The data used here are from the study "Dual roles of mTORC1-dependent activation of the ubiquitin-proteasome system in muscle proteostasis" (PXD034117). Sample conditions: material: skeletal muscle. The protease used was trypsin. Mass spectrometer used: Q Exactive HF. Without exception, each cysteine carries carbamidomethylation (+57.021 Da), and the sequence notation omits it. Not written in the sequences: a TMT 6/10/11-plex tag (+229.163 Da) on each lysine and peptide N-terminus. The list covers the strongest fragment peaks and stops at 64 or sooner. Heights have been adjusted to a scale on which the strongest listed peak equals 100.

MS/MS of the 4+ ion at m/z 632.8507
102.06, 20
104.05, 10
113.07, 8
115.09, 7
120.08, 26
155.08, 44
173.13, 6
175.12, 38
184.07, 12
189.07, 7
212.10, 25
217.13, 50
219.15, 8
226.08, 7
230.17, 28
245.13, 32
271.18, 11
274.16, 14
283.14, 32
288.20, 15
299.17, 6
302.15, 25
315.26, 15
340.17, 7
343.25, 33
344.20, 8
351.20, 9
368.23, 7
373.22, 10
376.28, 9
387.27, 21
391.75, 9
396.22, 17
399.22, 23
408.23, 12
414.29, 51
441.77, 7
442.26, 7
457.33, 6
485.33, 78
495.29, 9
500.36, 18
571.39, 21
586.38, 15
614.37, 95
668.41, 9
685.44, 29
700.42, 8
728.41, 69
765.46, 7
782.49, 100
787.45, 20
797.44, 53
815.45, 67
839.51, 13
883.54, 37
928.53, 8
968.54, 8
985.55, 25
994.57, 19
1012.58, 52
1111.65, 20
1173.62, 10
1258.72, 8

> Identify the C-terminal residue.
Arginine (R).

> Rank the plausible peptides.
IAAENSIGMGPFVETPNALVIR (near certain)

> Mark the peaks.
- immonium E, 102.06
- immonium M, 104.05
- immonium F, 120.08
- internal GP, 155.08
- y1, 175.12
- internal GM, 189.07
- internal PN, 212.10
- internal PF-CO, 217.13
- whole tag, 230.17
- internal PF, 245.13
- y2-NH3, 271.18
- internal PNA, 283.14
- y2, 288.20
- internal NAL, 299.17
- internal GPF, 302.15
- a1, 315.26
- b1, 343.25
- internal PFV, 344.20
- y3, 387.27
- y7++, 391.75
- internal PNAL, 396.22
- b2, 414.29
- a3, 457.33
- b3, 485.33
- internal PNALV, 495.29
- y4, 500.36
- y5, 571.39
- a4, 586.38
- b4, 614.37
- y6-NH3, 668.41
- y6, 685.44
- a5, 700.42
- b5, 728.41
- y7-NH3, 765.46
- y7, 782.49
- a6, 787.45
- b6-H2O, 797.44
- b6, 815.45
- y8, 883.54
- b7, 928.53
- b8, 985.55
- y9-H2O, 994.57
- y9, 1012.58
- y10, 1111.65
- b10, 1173.62
- y11, 1258.72

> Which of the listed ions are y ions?
y1, y2, y3, y4, y5, y6, y7, y8, y9, y10 and y11.

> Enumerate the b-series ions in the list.
b1, b2, b3, b4, b5, b6, b7, b8 and b10.